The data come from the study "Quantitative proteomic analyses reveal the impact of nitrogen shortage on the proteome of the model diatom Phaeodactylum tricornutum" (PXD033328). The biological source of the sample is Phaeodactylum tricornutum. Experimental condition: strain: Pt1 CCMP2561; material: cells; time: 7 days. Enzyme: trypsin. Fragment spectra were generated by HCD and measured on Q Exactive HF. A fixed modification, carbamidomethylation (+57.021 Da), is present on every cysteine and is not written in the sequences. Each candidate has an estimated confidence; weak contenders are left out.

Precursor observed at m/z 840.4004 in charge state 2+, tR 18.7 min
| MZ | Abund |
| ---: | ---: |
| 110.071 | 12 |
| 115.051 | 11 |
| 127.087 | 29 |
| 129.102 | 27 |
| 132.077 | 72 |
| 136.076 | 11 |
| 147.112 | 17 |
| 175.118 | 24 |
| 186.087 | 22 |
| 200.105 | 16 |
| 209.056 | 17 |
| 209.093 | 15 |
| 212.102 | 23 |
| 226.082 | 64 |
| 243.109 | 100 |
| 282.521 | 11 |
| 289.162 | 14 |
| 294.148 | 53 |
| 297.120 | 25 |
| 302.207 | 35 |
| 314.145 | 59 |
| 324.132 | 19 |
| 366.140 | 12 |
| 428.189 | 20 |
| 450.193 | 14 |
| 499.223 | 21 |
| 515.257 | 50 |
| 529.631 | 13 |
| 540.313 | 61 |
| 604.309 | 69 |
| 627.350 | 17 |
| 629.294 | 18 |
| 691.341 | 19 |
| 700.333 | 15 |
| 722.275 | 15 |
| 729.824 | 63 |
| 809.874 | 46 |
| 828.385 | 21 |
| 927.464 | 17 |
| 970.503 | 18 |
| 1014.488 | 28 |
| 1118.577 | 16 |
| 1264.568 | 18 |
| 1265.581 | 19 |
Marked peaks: b2 (243.11), y5 (604.31), b2-NH3 (226.08), y5-CH4SO (540.31), b3 (314.15), y2 (294.15), y1-H2O (129.10), b3-NH3 (297.12), b5 (499.22), b4 (428.19), y6 (691.34), y1 (147.11)
Sequence: NQANAFSQQSPNVM[Oxidation]K, 0.90
Monoisotopic mass: 1678.7733 Da
Neutral mass: 1678.786 Da